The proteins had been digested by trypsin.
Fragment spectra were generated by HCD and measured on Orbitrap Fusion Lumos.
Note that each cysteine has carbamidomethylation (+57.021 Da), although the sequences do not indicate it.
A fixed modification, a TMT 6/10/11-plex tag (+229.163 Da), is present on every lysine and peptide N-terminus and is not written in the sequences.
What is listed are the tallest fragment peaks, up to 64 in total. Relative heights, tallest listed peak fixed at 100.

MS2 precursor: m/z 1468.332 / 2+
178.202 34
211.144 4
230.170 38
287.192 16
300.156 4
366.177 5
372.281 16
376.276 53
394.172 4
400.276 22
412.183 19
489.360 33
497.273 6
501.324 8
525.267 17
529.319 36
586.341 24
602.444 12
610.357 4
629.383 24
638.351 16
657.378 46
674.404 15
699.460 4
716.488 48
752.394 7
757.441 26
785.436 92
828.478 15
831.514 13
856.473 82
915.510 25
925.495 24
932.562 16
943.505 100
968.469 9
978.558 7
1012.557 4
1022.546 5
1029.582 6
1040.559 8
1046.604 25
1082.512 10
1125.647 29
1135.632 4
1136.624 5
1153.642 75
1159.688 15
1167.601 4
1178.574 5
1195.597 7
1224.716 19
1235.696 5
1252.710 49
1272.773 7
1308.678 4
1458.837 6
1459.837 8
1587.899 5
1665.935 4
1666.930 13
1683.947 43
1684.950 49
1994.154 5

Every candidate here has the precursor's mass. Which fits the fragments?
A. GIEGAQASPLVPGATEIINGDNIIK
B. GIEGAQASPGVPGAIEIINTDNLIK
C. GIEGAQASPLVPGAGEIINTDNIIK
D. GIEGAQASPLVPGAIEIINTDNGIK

C, i.e. GIEGAQASPLVPGAGEIINTDNIIK. Matched b and y fragment ions: 18 for A, 18 for B, 22 for C and 15 for D.

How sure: 99%
Peak annotations: 376.276 (y1), 489.360 (y2), 602.444 (y3), 716.488 (y4), 831.514 (y5), 932.562 (y6), 1046.604 (y7), 1159.688 (y8), 1272.773 (y9), 1458.837 (y11), 1683.947 (y14), 287.192 (b1), 400.276 (b2), 529.319 (b3), 586.341 (b4), 657.378 (b5), 785.436 (b6), 856.473 (b7), 943.505 (b8), 1040.559 (b9), 1153.642 (b10), 1252.710 (b11), 699.460 (y4-NH3), 1029.582 (y7-NH3), 1665.935 (y14-H2O), 1666.930 (y14-NH3), 925.495 (b8-H2O), 1022.546 (b9-H2O), 1135.632 (b10-H2O), 1136.624 (b10-NH3), 372.281 (a2), 501.324 (a3), 629.383 (a5), 757.441 (a6), 828.478 (a7), 915.510 (a8), 1012.557 (a9), 1125.647 (a10), 1224.716 (a11), 211.144 (PL internal), 300.156 (IEG internal), 412.183 (PGAGE internal), 525.267 (PGAGEI internal), 230.170 (whole tag), 1459.837 (y11 13C), 1684.950 (y14 13C)